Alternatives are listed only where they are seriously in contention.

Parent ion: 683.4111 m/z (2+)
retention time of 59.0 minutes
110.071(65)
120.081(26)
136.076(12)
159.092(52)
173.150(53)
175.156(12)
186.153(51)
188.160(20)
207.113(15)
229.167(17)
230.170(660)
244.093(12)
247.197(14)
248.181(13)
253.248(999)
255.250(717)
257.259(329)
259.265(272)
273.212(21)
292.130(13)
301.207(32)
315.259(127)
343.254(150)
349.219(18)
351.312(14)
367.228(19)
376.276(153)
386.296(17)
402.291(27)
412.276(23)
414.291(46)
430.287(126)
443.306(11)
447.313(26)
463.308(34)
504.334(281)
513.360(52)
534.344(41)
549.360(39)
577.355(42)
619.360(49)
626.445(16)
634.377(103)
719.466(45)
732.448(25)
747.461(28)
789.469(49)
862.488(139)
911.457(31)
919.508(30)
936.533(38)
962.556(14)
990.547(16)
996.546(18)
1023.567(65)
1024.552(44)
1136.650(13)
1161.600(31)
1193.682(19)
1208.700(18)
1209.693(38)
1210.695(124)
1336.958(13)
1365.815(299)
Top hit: (+229.16)-LSFGLDGAK(+229.16)
How sure: 0.99
Close rivals: none found
Mods: a TMT 6/10/11-plex tag on the N-terminus and a TMT 6/10/11-plex tag on K9
Monoisotopic mass: 1364.8069 Da
Bond coverage: 8 of 8
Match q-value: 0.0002
Order not shown by the fragments: none
Assignments: Imm-F (120.081); cleaved tag (230.170); internal DGA (244.093); internal SFG (292.130); a1 (315.259); b1 (343.254); y1 (376.276); a2 (402.291); b2-H2O (412.276); b2 (430.287); y2 (447.313); y3 (504.334); a3 (549.360); b3 (577.355); y4 (619.360); b4 (634.377); a5 (719.466); y5 (732.448); b5 (747.461); y6 (789.469); b6 (862.488); b7 (919.508); y7 (936.533); a8 (962.556); b8 (990.547); y8 (1023.567); precursor (1365.815)

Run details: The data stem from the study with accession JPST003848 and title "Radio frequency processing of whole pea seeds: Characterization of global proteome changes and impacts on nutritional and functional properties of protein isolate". The sample was taken from Lathyrus oleraceus subsp. oleraceus. Sample conditions: material: seed protein isolate. The protease used was trypsin. Measurements were performed with Q Exactive as the instrument.